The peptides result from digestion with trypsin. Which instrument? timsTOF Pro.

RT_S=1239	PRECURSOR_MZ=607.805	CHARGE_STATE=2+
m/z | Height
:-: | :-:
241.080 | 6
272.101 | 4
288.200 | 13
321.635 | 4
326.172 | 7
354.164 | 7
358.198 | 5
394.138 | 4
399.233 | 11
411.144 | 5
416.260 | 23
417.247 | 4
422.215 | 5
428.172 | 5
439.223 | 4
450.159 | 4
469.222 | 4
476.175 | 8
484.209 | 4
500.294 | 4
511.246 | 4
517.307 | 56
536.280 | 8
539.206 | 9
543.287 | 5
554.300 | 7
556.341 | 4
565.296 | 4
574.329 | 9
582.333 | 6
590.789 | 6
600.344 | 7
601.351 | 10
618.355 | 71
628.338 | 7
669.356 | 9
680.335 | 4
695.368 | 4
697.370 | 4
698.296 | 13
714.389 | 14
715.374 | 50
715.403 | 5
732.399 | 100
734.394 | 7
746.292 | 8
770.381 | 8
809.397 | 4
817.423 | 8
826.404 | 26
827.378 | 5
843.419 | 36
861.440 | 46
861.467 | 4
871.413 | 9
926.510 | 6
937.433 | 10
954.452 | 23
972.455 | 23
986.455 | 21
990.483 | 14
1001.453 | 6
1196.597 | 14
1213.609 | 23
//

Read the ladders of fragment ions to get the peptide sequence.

The uncharged mass of the precursor at m/z 607.805 (2+) is 1213.595 Da.

y ladder, read from the C-terminal end, beginning with water plus a proton (19.018):
y2 288.200: +269.182 = possibly L/I + R (order not shown)
y3 416.260: +128.060 = Q
y4 517.307: +101.047 = T
y5 618.355: +101.048 = T
y6 732.399: +114.044 = N
y7 861.440: +129.041 = E
y8 990.483: +129.043 = E
Delta mass, final y ion to intact peptide (MH+): 224.12 = an unread stretch

Take a proton (1.007) as the start and read the b series from the N-terminus:
b? 354.164: +353.157 = an unread stretch
b? 698.296: +344.132 = an unread stretch

Together the steps give [224.12 Da]EENTTQ[269.182 Da], with each open stretch written as its mass.

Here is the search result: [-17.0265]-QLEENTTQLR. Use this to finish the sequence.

224.12 Da is [-17.0265]-QL, whose residues add up to 224.116.
269.182 Da is LR, whose residues add up to 269.185.
Peptide mass: 1213.594 Da (calculated).

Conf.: very strong, 99%
Interpreted peaks:
288.200 → y2
326.172 → a3
354.164 → b3
399.233 → y3-NH3
416.260 → y3
422.215 → y7-H2O(2+)
517.307 → y4
543.287 → y9-H2O(2+)
600.344 → y5-H2O
618.355 → y5
698.296 → b6
714.389 → y6-H2O
715.374 → y6-NH3
732.399 → y6
861.440 → y7
990.483 → y8